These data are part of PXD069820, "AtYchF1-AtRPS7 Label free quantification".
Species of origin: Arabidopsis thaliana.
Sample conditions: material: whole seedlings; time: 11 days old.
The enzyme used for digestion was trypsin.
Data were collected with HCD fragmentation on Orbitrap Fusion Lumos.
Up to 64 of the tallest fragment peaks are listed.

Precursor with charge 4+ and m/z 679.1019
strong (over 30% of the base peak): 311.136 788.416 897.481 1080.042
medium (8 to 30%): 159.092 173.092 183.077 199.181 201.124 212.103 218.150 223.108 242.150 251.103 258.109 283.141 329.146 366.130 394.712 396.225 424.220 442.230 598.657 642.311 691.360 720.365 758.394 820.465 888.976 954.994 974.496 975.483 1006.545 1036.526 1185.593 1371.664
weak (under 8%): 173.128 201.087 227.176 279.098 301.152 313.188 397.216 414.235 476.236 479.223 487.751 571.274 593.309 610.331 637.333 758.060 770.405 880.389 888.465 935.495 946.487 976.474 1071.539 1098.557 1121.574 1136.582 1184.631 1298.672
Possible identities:
1) EAGALLSYDPNLREPLWPSKEEAK: very high
Modified residues: none
Chemical formula: C122H189N31O39
Monoisotopic mass: 2712.3759 Da
Error: +1.0 ppm
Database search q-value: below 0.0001
Species: Arabidopsis thaliana
Residues the ladder does not order: E1-A2, P10-E14, P15-L16, S19-K20, A23-K24
Fragment annotation: 218.150 [y2], 476.236 [y4], 691.360 [y6], 788.416 [y7], 394.712 [y7 2+], 974.496 [y8], 487.751 [y8 2+], 1184.631 [y10], 897.481 [y15 2+], 598.657 [y15 3+], 954.994 [y16 2+], 1036.526 [y17 2+], 1080.042 [y18 2+], 720.365 [y18 3+], 1136.582 [y19 2+], 758.060 [y19 3+], 201.087 [b2], 258.109 [b3], 329.146 [b4], 442.230 [b5], 201.124 [y2-NH3], 770.405 [y7-H2O], 888.976 [y15-NH3 2+], 946.487 [y16-NH3 2+], 1071.539 [y18-NH3 2+], 183.077 [b2-H2O], 311.136 [b4-H2O], 424.220 [b5-H2O], 173.092 [a2], 301.152 [a4], 414.235 [a5], 199.181 [int LL-CO], 212.103 [int PN], 223.108 [int SY-CO], 227.176 [int LL], 242.150 [int GAL], 251.103 [int SY], 279.098 [int YD], 313.188 [int PSK], 366.130 [int SYD], 571.274 [int PSKEE], 610.331 [int PNLRE], 642.311 [int PSKEEA], 159.092 [imm W], 758.394 [y19 3+ isotope]